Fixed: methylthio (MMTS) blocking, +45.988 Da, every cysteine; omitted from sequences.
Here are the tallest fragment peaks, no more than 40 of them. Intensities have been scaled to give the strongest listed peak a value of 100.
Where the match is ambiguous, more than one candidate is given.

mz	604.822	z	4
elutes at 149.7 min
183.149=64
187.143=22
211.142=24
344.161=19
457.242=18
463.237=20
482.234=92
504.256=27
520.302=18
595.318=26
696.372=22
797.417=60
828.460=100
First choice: VKGIDFHPTEPWVLTTLYSGR, probability 60%
What each peak is:
183.149=64 [n/a]
187.143=22 [n/a]
211.142=24 [b2-NH3]
344.161=19 [n/a]
457.242=18 [n/a]
463.237=20 [n/a]
482.234=92 [y4]
504.256=27 [n/a]
520.302=18 [n/a]
595.318=26 [y5]
696.372=22 [y6]
797.417=60 [b7]
828.460=100 [n/a]

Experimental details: Sample: Saccharomyces cerevisiae. The study tests an affinity resin built from a high-affinity ubiquitin-binding domain (OtUBD) for enriching ubiquitylated proteins from budding yeast lysates. One experiment compares OtUBD resin with a control resin under native and denaturing lysis. A second compares OtUBD-enriched ubiquitylomes of wild-type yeast with E3 ligase deletion strains (bre1Δ, pib1Δ) by label-free quantitation. Sample conditions: material: whole cell lysate, affinity pulldown eluate; medium: YPD; time: mid-exponential phase. Proteolysis was carried out with trypsin. Recorded on Q Exactive.